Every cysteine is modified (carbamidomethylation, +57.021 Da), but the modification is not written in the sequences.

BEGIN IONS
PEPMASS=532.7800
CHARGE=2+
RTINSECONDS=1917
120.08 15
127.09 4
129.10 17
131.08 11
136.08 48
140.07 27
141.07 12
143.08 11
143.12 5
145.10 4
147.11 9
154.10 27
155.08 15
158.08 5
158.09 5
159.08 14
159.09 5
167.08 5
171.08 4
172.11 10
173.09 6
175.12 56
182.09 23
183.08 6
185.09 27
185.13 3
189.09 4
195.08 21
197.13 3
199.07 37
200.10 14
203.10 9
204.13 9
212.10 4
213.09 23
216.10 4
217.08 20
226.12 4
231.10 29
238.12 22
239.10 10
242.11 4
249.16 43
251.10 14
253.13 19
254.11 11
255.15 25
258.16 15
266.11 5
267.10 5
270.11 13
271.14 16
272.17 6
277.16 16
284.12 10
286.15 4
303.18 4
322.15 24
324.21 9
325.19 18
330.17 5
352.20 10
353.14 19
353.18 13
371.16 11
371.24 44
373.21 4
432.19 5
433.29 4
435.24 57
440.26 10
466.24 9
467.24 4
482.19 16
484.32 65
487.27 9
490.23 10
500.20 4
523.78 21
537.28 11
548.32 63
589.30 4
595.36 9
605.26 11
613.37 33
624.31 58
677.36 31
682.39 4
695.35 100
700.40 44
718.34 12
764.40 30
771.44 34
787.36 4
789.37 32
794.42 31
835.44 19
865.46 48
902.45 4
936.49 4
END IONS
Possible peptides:
1. QAAVASAYQR 99%
Modifications: none
Elemental formula: C45H73N15O15
Calculated monoisotopic mass: 1063.5411 Da
Precursor mass error: +4.1 ppm
Share of listed intensity explained: 30%
Organism: Homo sapiens
Observed mass: 1063.545 Da
Residues the ladder does not order: none
Peak labels:
- imm(Y), 136.08
- y1-NH3, 158.09
- a2, 172.11
- y1, 175.12
- b2-H2O, 182.09
- b2-NH3, 183.08
- b2, 200.10
- b3-H2O, 253.13
- b3-NH3, 254.11
- b3, 271.14
- y2-NH3, 286.15
- y2, 303.18
- b4-H2O, 352.20
- b4-NH3, 353.18
- y3, 466.24
- prec-H2O++, 523.78
- y4, 537.28
- y5, 624.31
- y6, 695.35
- y7, 794.42
- y8, 865.46
- y9, 936.49

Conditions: The biological material was derived from Homo sapiens. Fragmentation = HCD.